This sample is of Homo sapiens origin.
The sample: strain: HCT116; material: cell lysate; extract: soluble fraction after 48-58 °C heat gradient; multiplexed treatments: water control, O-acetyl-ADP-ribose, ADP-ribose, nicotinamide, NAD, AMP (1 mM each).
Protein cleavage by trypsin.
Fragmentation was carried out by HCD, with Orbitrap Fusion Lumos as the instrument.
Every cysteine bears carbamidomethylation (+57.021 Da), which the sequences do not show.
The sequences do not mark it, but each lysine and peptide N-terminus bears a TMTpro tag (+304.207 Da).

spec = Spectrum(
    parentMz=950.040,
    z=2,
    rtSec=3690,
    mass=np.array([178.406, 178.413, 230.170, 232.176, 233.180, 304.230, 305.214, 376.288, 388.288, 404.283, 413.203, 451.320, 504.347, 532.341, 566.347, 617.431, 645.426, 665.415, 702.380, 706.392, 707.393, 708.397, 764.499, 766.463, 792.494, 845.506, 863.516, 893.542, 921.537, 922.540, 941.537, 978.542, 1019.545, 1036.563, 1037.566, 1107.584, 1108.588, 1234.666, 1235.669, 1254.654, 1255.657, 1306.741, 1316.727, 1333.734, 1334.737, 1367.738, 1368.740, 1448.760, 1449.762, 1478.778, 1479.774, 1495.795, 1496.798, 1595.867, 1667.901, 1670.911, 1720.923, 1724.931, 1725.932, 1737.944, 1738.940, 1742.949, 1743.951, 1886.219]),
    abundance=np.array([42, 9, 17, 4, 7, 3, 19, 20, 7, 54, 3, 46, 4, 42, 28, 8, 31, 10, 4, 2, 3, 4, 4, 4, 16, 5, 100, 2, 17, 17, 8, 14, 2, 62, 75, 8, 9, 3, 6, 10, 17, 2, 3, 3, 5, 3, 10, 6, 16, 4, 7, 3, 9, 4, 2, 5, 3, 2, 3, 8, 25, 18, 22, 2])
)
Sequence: VQLFEDPTVDK (prob. 99%)
Modifications: only the fixed ones; Chemical formula: C74[13C]14H141N15[15N]4O26; Calculated monoisotopic mass: 1898.0646 Da; Bonds covered: 10 of 10; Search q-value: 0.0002; Neutral mass: 1898.065 Da; Residues the ladder does not order: none
Peak annotations: 451.32 y(1); 566.35 y(2); 665.42 y(3); 766.46 y(4); 863.52 y(5); 978.54 y(6); 1107.58 y(7); 1254.65 y(8); 1367.74 y(9); 1495.80 y(10); 404.28 b(1); 532.34 b(2); 645.43 b(3); 792.49 b(4); 921.54 b(5); 1036.56 b(6); 1234.67 b(8); 1333.73 b(9); 1448.76 b(10); 845.51 y(5)-H2O; 1478.78 y(10)-NH3; 1019.55 b(6)-NH3; 376.29 a(1); 504.35 a(2); 617.43 a(3); 764.50 a(4); 893.54 a(5); 413.20 internal-DPTV; 305.21 cleaved tag; 922.54 b(5) iso1; 1037.57 b(6) iso1; 1108.59 y(7) iso1; 1334.74 b(9) iso1; 1479.77 y(10)-NH3 iso1